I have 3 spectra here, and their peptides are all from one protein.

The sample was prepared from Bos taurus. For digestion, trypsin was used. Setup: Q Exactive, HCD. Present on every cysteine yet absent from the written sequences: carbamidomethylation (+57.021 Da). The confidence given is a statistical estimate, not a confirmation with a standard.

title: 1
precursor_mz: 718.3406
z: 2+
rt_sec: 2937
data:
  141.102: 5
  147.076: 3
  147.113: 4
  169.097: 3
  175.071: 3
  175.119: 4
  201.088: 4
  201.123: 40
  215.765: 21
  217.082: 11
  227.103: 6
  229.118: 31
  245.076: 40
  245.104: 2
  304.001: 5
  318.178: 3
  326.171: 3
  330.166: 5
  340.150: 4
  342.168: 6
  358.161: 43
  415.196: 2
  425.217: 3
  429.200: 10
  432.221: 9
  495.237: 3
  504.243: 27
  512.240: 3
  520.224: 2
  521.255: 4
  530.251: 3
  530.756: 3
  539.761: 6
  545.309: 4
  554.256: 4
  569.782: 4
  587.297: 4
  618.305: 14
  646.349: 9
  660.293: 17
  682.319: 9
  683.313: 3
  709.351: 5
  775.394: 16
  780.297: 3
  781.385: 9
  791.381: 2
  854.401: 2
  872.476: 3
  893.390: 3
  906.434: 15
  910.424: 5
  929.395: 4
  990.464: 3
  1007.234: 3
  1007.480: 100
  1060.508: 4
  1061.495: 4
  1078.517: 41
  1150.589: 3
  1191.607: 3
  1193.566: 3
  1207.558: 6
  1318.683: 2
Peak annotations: 147.113 -> y1+ | 318.178 -> y3+ | 432.221 -> y4+ | 545.309 -> y5+ | 646.349 -> y6+ | 775.394 -> y7+ | 906.434 -> y8+ | 1007.480 -> y9+ | 504.243 -> y9++ | 1078.517 -> y10+ | 539.761 -> y10++ | 1191.607 -> y11+ | 245.076 -> b2+ | 358.161 -> b3+ | 429.200 -> b4+ | 530.251 -> b5+ | 415.196 -> y4-NH3+ | 990.464 -> y9-NH3+ | 495.237 -> y9-H2O++ | 1060.508 -> y10-H2O+ | 1061.495 -> y10-NH3+ | 530.756 -> y10-H2O++ | 587.297 -> y11-H2O++ | 340.150 -> b3-H2O+ | 512.240 -> b5-H2O+ | 217.082 -> a2+ | 330.166 -> a3+
Interpretation: DEIATMETINNGK
Confidence in the match: 99%
Close rivals: nothing close

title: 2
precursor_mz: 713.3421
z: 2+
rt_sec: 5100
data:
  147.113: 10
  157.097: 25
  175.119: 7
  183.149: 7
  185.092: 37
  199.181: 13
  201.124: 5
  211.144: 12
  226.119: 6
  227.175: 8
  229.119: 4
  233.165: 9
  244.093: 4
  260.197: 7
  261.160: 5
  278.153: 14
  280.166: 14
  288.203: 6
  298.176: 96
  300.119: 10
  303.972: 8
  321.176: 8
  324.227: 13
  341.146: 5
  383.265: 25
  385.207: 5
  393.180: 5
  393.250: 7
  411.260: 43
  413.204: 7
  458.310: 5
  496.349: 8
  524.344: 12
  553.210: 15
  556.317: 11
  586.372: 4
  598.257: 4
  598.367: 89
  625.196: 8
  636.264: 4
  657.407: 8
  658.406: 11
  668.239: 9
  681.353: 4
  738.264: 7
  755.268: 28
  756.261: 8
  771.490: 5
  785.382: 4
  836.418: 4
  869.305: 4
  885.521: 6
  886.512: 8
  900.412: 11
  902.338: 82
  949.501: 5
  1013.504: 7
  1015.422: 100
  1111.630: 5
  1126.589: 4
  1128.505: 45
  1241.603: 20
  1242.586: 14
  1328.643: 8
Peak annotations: 147.113 -> y1+ | 278.153 -> y2+ | 393.180 -> y3+ | 553.210 -> y4+ | 668.239 -> y5+ | 755.268 -> y6+ | 902.338 -> y7+ | 1015.422 -> y8+ | 1128.505 -> y9+ | 185.092 -> b2+ | 298.176 -> b3+ | 411.260 -> b4+ | 524.344 -> b5+ | 280.166 -> b3-H2O+ | 393.250 -> b4-H2O+ | 157.097 -> a2+ | 383.265 -> a4+ | 496.349 -> a5+ | 183.149 -> PL-CO internal | 199.181 -> LI-CO internal | 211.144 -> PL internal | 227.175 -> LI internal | 233.165 -> IF-CO internal | 261.160 -> IF internal | 324.227 -> PLI internal
Interpretation: SPLIIFSDCDMK
Confidence in the match: 99%
Close rivals: nothing close

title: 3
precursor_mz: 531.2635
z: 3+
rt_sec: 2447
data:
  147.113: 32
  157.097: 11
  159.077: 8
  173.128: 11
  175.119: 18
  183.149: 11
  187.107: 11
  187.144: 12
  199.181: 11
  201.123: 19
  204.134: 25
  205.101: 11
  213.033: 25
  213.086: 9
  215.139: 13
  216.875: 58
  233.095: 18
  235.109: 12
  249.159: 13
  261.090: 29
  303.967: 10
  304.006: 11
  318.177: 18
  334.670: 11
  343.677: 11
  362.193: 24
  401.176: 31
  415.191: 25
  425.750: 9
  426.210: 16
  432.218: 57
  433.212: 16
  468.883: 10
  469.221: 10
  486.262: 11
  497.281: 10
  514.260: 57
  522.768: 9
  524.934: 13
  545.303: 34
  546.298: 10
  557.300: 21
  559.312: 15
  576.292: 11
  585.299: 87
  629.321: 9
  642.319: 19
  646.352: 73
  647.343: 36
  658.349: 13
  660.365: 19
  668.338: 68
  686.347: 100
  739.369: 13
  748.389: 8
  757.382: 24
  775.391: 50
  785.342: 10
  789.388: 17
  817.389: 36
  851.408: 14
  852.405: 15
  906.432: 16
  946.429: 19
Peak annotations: 147.113 -> y1+ | 204.134 -> y2+ | 318.177 -> y3+ | 432.218 -> y4+ | 545.303 -> y5+ | 646.352 -> y6+ | 775.391 -> y7+ | 906.432 -> y8+ | 401.176 -> b3+ | 514.260 -> b4+ | 585.299 -> b5+ | 686.347 -> b6+ | 343.677 -> b6++ | 817.389 -> b7+ | 946.429 -> b8+ | 187.107 -> y2-NH3+ | 415.191 -> y4-NH3+ | 629.321 -> y6-NH3+ | 757.382 -> y7-H2O+ | 668.338 -> b6-H2O+ | 334.670 -> b6-H2O++ | 557.300 -> a5+ | 658.349 -> a6+ | 789.388 -> a7+ | 187.144 -> TI-CO internal | 205.101 -> TM-CO internal | 215.139 -> TI internal | 233.095 -> TM internal | 261.090 -> ME internal
Interpretation: RDEIATMETINNGK
Confidence in the match: 99%
Close rivals: nothing close

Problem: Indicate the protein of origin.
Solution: 4-trimethylaminobutyraldehyde dehydrogenase (ALDH9A1, Q2KJH9).

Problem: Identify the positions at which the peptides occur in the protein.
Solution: RDEIATMETINNGK (88-101), DEIATMETINNGK (89-101), SPLIIFSDCDMK (259-270).

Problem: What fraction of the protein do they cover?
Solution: 5% of the protein: 26 of 494 residues.